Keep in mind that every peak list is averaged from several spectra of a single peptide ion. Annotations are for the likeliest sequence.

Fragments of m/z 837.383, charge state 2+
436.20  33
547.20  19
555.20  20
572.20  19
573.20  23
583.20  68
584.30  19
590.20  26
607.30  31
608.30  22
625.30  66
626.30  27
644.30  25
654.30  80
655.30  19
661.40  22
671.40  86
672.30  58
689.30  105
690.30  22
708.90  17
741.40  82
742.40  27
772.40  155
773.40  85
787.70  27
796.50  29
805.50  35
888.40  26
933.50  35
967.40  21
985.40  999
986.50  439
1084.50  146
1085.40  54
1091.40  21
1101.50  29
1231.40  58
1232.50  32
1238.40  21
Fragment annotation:
436.20 y(4)
572.20 b(6)-H2O
573.20 b(6)-NH3
583.20 y(5)
584.30 y(5) isotope
590.20 b(6)
607.30 y(11)-H2O 2+
654.30 y(6)
655.30 y(6) isotope
661.40 a(7)
671.40 y(12)-H2O 2+ or b(7)-H2O
689.30 b(7)
690.30 b(7) isotope
741.40 y(7)
742.40 y(7) isotope
888.40 y(8)
933.50 b(9)
967.40 y(9)-H2O
985.40 y(9)
986.50 y(9) isotope
1084.50 y(10)
1085.40 y(10) isotope
1091.40 b(11)
1238.40 b(12)
Interpretation: AADGQM(ox)VPFSAFSSSR
Chance of being right: 99%
Modifications: oxidation on M6 | Formula: C71H108N20O25S | Monoisotopic mass: 1672.7515 Da | Share of listed intensity explained: 77% | Order not fixed by the main ion series: A1-M6, S13-R16

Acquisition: The sample comes from Escherichia coli. The fragments were produced by CID. Fragments were measured at unit resolution, so match them within 0.5 m/z.